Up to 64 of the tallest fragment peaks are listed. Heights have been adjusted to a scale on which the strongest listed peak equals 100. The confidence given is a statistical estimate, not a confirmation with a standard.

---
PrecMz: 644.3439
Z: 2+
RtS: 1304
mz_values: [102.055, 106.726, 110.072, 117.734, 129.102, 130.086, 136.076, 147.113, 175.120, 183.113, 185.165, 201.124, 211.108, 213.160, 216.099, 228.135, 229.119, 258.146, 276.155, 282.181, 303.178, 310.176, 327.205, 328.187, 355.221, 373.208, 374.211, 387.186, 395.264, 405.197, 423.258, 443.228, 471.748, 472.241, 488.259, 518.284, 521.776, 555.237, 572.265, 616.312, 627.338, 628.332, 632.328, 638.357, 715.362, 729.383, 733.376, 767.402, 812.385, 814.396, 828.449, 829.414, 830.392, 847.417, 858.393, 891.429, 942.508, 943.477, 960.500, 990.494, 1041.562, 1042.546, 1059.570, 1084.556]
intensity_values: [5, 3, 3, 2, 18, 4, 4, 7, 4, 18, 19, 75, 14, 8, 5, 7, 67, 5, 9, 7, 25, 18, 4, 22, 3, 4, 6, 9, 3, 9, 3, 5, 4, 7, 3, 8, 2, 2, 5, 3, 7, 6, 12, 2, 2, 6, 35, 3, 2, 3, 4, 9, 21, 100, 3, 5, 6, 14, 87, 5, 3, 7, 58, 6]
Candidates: {"EVVLNTNLEEK": "99%"}
Mods: none; Calculated monoisotopic mass: 1286.6718 Da; Mass error: +1.1 ppm; Bonds covered: 9 of 10; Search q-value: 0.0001; From protein: Glutamyl-tRNA(Gln) amidotransferase subunit D (gatD, P61400); Organism: Methanococcus maripaludis
Ions assigned: 847.42 = y7, 960.50 = y8, 201.12 = a2, 229.12 = b2, 1059.57 = y9, 733.38 = y6, 328.19 = b3, 830.39 = y7-NH3, 185.17 = int. VL-CO, 129.10 = y1-H2O, 310.18 = b3-H2O, 211.11 = b2-H2O, 943.48 = y8-NH3, 632.33 = y5, 405.20 = y3, 829.41 = y7-H2O, 276.16 = y2, 387.19 = y3-H2O, 213.16 = int. VL, 518.28 = y4, 147.11 = y1, 228.14 = int. LN, 1042.55 = y9-NH3, 472.24 = y8-NH3++, 258.15 = y2-H2O, 443.23 = int. LNTN, 216.10 = int. NT, 102.06 = a1, 471.75 = y8-H2O++, 130.09 = y1-NH3, 327.21 = int. VLN, 423.26 = b4-H2O, 1041.56 = y9-H2O, 715.36 = y6-H2O, 638.36 = b6-H2O, 521.78 = y9-NH3++

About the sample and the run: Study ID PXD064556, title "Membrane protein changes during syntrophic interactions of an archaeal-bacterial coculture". Species listed for the study: Nitratidesulfovibrio vulgaris str. Hildenborough and Methanococcus maripaludis S2. Sample conditions: treatment: monoculture; material: whole cells; medium: CCMA medium, anaerobic, 37 °C; time: stationary phase. Proteins were cut into peptides with trypsin. Acquisition: HCD on Orbitrap Exploris 480.